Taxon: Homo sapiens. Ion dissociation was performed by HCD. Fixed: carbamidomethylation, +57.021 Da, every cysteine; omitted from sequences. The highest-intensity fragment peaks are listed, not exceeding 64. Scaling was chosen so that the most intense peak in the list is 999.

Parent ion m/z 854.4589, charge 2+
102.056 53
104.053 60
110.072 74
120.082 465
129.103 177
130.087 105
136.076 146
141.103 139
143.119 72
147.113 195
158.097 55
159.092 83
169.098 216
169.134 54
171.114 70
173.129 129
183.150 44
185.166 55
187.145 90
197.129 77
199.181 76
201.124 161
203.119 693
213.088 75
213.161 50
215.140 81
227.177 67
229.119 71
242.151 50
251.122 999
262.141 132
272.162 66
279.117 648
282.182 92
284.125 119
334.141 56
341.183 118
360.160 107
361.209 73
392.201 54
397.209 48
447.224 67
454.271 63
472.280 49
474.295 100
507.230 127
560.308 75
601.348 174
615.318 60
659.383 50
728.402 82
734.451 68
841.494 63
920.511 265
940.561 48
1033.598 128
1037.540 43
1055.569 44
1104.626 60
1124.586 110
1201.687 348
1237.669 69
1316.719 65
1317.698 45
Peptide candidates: {"FMLDPAIGEFILVDK": 0.99}
Modified residues: none; Precursor mass error: +4.6 ppm; Share of listed intensity explained: 71%; Bond coverage: 11 of 14; Source protein: Fructose-1,6-bisphosphatase 1 (FBP1, P09467); Protein's organism: Homo sapiens; Neutral mass: 1706.903 Da; Order not fixed by the main ion series: F1-M2, G8-E9, F10-I11
Fragment matches: y1 +K = 147.113, y2 +D = 262.141, y3 +V = 361.209, y4 +L = 474.295, y6 +FI = 734.451, y8 +GE = 920.511, y9 +I = 1033.598, y10 +A = 1104.626, y11 +P = 1201.687, y11^2 = 601.348, y12 +D = 1316.719, b2 +FM = 279.117, b3 +L = 392.201, b4 +D = 507.230, y1-H2O = 129.103, y1-NH3 = 130.087, a2 = 251.122, internal PA-CO = 141.103, internal IG-CO = 143.119, internal PA = 169.098, internal IG = 171.114, internal LV-CO = 185.166, internal IL-CO = 199.181, internal LD-CO = 201.124, internal DP = 213.088, internal LV = 213.161, internal IL = 227.177, internal LD = 229.119, internal AIG = 242.151, internal PAI = 282.182, internal DPA = 284.125, internal GEF = 334.141, internal MLD = 360.160, internal LDPA = 397.209, internal IGEF = 447.224, internal PAIGEF = 615.318, Imm-E = 102.056, Imm-M = 104.053, Imm-F = 120.082